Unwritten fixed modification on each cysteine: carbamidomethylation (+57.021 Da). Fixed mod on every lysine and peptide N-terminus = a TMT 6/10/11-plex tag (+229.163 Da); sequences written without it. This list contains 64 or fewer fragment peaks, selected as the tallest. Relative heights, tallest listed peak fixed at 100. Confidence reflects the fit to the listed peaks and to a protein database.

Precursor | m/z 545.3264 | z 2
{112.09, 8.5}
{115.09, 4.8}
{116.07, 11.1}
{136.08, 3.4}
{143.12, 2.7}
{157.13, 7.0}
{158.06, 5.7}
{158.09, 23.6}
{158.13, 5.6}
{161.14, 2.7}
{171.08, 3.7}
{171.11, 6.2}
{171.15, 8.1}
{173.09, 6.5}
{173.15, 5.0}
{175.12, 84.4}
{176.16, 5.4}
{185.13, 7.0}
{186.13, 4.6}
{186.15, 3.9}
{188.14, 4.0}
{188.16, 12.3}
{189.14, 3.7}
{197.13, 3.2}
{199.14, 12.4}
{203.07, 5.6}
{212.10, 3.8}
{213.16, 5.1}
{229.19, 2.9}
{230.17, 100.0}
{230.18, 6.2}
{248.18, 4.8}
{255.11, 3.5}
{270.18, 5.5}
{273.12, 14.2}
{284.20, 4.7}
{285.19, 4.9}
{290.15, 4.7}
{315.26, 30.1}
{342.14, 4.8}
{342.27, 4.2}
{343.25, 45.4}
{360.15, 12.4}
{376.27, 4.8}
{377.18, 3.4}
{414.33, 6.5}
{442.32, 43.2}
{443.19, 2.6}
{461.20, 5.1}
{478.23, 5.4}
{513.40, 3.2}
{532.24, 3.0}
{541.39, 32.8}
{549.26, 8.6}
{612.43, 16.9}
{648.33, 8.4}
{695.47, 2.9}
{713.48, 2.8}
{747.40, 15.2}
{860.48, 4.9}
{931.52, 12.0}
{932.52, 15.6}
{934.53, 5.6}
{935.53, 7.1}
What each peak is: imm. R-NH3 = 112.09; internal VA-CO = 143.12; y1-NH3 = 158.09; internal VA = 171.11; internal VV-CO = 171.15; internal AT = 173.09; y1 = 175.12; internal VV = 199.14; internal SD = 203.07; cleaved tag = 230.17; internal VVA = 270.18; y2-NH3 = 273.12; y2 = 290.15; a1 = 315.26; b1 = 343.25; y3-NH3 = 360.15; y3 = 377.18; a2 = 414.33; b2 = 442.32; y4-NH3 = 461.20; y4 = 478.23; a3 = 513.40; y5-NH3 = 532.24; b3 = 541.39; y5 = 549.26; b4 = 612.43; y6 = 648.33; b5-H2O = 695.47; b5 = 713.48; y7 = 747.40
Suggested sequence: IVVATSDR (prob. 99%)
Mods: only the fixed ones
Explained intensity: 73%
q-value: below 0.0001
Taxon: Drosophila melanogaster
Residues the ladder does not order: none

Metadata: The sample is from Drosophila melanogaster. Experimental condition: material: whole embryos; time: 3-5 h after egg laying (post-MZT); extract: iPOND streptavidin pull-down of EdU-labelled nascent chromatin; multiplexed conditions: EdU pulse and thymidine chase replicates. Digestion: trypsin. These are HCD spectra.